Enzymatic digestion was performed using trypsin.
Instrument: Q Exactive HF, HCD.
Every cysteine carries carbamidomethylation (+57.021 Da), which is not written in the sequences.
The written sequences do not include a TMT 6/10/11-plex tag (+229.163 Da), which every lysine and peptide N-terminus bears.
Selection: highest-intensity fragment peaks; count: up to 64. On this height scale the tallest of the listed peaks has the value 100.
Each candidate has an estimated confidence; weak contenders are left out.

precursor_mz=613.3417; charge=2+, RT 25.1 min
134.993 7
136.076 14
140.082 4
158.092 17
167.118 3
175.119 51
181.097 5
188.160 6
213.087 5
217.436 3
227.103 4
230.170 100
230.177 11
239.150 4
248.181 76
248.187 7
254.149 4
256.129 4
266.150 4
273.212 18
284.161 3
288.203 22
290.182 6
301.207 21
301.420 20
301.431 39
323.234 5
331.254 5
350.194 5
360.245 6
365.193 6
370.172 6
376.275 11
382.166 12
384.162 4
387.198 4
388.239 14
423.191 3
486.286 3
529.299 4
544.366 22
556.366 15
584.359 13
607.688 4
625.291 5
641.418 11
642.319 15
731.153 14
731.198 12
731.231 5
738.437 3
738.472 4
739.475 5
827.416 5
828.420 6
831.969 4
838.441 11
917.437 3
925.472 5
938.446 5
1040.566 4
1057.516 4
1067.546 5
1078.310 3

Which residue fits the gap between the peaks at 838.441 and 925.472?
The residue matching the gap of 87.031 is serine (S), residue mass 87.032.

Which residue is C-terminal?
Arginine [R].

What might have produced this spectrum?
ASPVPGTPDR
Confidence: 99%

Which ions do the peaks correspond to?
158.092,y1-NH3
175.119,y1
230.170,whole tag
254.149,int. VPG
256.129,int. PGT
266.150,int. SPV-H2O
273.212,a1
284.161,int. SPV
301.207,b1
360.245,a2
370.172,y3-NH3
387.198,y3
388.239,b2
556.366,a4
584.359,b4
625.291,y6-NH3
642.319,y6
738.437,b6
838.441,y8
925.472,y9

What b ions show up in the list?
b1, b2, b4 and b6.

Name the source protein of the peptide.
Signal-induced proliferation-associated 1-like protein 2 (Sipa1l2, Q80TE4), residues 1081 to 1090.

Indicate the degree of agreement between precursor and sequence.
Referenced to the computed m/z of 613.3405, the error is +1.9 ppm.

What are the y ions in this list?
y1, y3, y6, y8 and y9.